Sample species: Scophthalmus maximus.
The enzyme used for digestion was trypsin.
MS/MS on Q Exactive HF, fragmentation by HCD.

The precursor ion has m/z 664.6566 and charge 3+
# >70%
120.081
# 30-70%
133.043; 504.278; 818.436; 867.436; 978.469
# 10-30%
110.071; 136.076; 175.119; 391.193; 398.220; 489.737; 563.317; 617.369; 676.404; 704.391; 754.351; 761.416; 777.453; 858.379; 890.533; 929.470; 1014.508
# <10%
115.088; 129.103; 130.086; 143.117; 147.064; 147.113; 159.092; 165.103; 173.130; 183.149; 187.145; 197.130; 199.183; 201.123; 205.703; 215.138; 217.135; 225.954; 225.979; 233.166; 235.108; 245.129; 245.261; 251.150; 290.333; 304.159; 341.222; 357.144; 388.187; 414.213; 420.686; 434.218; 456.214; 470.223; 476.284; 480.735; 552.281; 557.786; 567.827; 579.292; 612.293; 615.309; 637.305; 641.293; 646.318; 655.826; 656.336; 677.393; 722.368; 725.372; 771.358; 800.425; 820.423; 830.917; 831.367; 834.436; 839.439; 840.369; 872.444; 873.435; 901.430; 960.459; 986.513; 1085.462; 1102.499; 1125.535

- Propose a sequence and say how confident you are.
    IFHPSGDLFC[Carbamidomethyl]GGSILSER	99%

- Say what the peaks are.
  110.071,immonium H
120.081,immonium F
133.043,immonium C(cam)
173.130,SI-CO internal
175.119,y1
201.123,SI internal
233.166,a2
304.159,y2
391.193,y3
398.220,b3
434.218,b8++
470.223,PSGDL internal
480.735,y9-H2O++
489.737,y9++
504.278,y4
704.391,y6
754.351,b7
761.416,y7
800.425,y8-H2O
818.436,y8
839.439,a8
867.436,b8
960.459,y9-H2O
978.469,y9
986.513,a9
1014.508,b9
1125.535,y10

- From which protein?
  Coagulation factor IX (F2P81_008165, A0A6A4T7F5), residues 305 to 322 (not unique: other genes encoding it, 2).

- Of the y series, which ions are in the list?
  y1, y2, y3, y4, y6, y7, y8, y9 and y10.

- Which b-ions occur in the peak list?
  b3, b7, b8 and b9.